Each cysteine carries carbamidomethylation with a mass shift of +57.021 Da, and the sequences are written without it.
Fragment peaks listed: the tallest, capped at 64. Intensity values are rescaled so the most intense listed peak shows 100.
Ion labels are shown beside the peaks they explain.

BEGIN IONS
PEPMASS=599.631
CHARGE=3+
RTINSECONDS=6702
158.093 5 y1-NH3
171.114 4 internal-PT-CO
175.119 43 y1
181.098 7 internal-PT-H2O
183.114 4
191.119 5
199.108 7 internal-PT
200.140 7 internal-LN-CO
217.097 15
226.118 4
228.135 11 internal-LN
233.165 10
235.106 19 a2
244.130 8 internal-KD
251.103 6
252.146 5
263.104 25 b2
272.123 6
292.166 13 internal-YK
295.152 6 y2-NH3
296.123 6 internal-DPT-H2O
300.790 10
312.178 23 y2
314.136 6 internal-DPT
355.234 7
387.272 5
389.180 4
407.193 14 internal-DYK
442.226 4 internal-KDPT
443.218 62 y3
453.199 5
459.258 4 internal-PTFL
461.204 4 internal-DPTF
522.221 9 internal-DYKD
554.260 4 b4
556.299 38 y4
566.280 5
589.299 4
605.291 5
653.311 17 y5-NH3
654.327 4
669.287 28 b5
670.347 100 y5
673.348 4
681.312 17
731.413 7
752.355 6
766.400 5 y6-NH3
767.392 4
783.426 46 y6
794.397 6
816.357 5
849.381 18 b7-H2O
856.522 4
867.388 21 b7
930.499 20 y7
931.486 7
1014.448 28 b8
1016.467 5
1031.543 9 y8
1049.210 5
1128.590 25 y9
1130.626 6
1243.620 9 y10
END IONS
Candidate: FDYKDPTFLNLMHR [99%]
Chemical formula: C83H121N21O22S | Protein match: Cytochrome P450 2C11 (Cyp2c11, P08683) | Species: Rattus norvegicus | Precursor neutral mass: 1795.871 Da

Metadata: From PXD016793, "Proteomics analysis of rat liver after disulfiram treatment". The sample was obtained from Rattus norvegicus. Sample conditions: strain: Sprague-Dawley; material: liver; treatment: none (standard diet alone); dose: 0 mg/kg body weight; medium: standard diet; time: 12 weeks. Digestion was done with trypsin. Precursors were fragmented using HCD; instrument: Q Exactive.